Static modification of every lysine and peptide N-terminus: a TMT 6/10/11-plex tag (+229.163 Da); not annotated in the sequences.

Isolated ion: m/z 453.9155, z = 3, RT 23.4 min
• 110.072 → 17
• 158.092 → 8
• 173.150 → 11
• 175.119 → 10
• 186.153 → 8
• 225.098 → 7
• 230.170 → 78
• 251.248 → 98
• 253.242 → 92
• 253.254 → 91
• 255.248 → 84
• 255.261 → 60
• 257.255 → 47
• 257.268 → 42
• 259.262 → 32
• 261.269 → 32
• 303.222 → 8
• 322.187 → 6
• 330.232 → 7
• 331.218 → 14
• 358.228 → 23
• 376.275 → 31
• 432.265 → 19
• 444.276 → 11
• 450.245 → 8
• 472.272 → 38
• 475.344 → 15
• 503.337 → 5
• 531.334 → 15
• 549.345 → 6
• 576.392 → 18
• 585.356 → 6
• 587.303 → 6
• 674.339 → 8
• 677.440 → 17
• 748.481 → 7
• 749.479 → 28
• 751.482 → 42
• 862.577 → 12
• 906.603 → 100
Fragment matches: 110.072: H immonium, 158.092: y(1)-NH3, 175.119: y(1), 230.170: tag ion, 322.187: y(2), 330.232: a(1), 358.228: b(1), 444.276: a(2), 450.245: y(3), 472.272: b(2), 585.356: b(3), 587.303: y(4), 674.339: y(5)
Proposed peptide: QNLTSHQFR (prob. 90%)
Modified residues: only the fixed ones; Chemical formula: C56[13C]4H95N18[15N]O17; Mass error: -0.8 ppm; Bond coverage: 8 of 8; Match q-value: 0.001; Precursor neutral mass: 1358.725 Da

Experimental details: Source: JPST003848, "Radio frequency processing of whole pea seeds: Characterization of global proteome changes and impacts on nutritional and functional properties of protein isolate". Species of origin: Lathyrus oleraceus subsp. oleraceus. Recorded for this sample: material: seed protein isolate. The protein sample was treated with trypsin for digestion. The instrument used was Q Exactive.